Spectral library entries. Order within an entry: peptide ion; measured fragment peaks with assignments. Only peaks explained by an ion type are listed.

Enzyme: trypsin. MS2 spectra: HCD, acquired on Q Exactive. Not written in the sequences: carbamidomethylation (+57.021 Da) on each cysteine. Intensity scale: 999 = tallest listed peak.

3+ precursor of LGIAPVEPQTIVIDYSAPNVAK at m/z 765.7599
129.102/140 <y1-H2O>
130.086/154 <y1-NH3>
136.076/441 <imm Y>
147.112/319 <y1>
197.128/152 <internal PV>
201.123/154 <y2-NH3>
212.103/319 <internal PN>
218.150/174 <y2>
226.118/215 <internal PQ>
284.196/371 <b3>
309.155/231 <internal PQT-H2O>
311.171/320 <internal PNV>
326.170/241 <internal PVE>
327.168/184 <internal PQT>
355.234/272 <b4>
382.207/220 <internal APNV>
528.313/999 <y5>
599.350/393 <y6>
680.398/336 <b7>
686.385/452 <y7>
849.447/486 <y8>
964.471/663 <y9>
988.543/278 <b10-H2O>
1006.555/326 <b10>
1077.554/427 <y10>
1119.635/163 <b11>
1176.625/245 <y11>
Confidence: confident

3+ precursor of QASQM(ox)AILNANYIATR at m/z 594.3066
136.075/164 <imm Y>
175.119/198 <y1>
270.108/999 <b3-NH3>
347.203/178 <y3>
415.195/68 <b4>
460.287/183 <y4>
545.200/111 <b5-NH3>
562.227/104 <b5>
615.249/77 <b6-H2O>
616.239/92 <b6-NH3>
623.349/150 <y5>
633.262/161 <b6>
737.393/221 <y6>
808.431/137 <y7>
905.449/69 <y8-NH3>
922.472/194 <y8>
1018.534/79 <y9-NH3>
1035.553/110 <y9>
Confidence: confident

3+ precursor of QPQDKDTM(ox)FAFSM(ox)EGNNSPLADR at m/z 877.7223
120.081/999 <imm F>
175.118/629 <y1>
208.108/171 <b2-H2O>
235.074/104 <internal SM(ox)>
277.084/93 <internal M(ox)E>
290.146/206 <y2>
337.149/117 <b3-NH3>
361.182/276 <y3>
364.118/104 <internal DTM(ox)>
472.194/102 <b8-NH3(2+)>
571.319/806 <y5>
658.351/557 <y6>
695.297/123 <b6-NH3>
772.394/331 <y7>
886.427/195 <y8>
926.417/155 <y9-NH3>
943.459/839 <y9>
1054.483/104 <y10-H2O>
1055.473/146 <y10-NH3>
1072.493/476 <y10>
1155.531/132 <y11-CH4SO>
1160.497/99 <b10-H2O>
1161.488/132 <b10-NH3>
1242.567/266 <y12-CH4SO>
1306.553/188 <y12>
1453.626/120 <y13>
Confidence: confident

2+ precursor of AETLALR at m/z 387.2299
158.092/146 <y1-NH3>
173.092/349 <a2>
175.119/999 <y1>
187.143/139 <internal TL-CO>
197.128/99 <internal TL-H2O>
201.086/195 <b2>
215.139/91 <internal TL>
271.176/118 <y2-NH3>
288.202/224 <y2>
359.240/307 <y3>
573.371/406 <y5>
Confidence: probable